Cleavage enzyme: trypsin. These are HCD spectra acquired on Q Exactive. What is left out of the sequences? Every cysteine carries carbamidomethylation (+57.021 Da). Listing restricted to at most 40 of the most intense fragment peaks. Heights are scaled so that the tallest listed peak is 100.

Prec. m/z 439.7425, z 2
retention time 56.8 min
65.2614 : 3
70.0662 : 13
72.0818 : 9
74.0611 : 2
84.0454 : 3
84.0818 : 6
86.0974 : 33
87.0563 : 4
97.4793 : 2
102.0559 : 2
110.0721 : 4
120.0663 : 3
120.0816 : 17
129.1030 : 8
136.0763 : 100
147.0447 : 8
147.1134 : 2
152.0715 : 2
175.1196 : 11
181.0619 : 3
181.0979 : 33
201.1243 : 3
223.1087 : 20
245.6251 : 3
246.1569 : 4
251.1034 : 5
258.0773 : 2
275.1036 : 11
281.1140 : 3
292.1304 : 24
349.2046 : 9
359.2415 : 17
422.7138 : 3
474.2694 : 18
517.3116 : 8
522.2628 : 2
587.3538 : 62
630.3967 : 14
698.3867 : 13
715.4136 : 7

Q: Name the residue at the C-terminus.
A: Arginine [R].

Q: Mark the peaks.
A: 175.12 y1 +R; 246.16 y2 +A; 359.24 y3 +L; 474.27 y4 +D; 587.35 y5 +I; 715.41 y6 +Q; 292.13 b2 +YQ; 698.39 y6-NH3; 349.20 y6-H2O²⁺; 275.10 b2-NH3; 84.05 Imm-Q-NH3; 86.10 Imm-L/I; 136.08 Imm-Y

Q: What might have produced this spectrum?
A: YQIDLAR
Certainty: 99%
Also possible: none in contention

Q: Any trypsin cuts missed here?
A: Zero missed sites.

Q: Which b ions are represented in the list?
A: b2.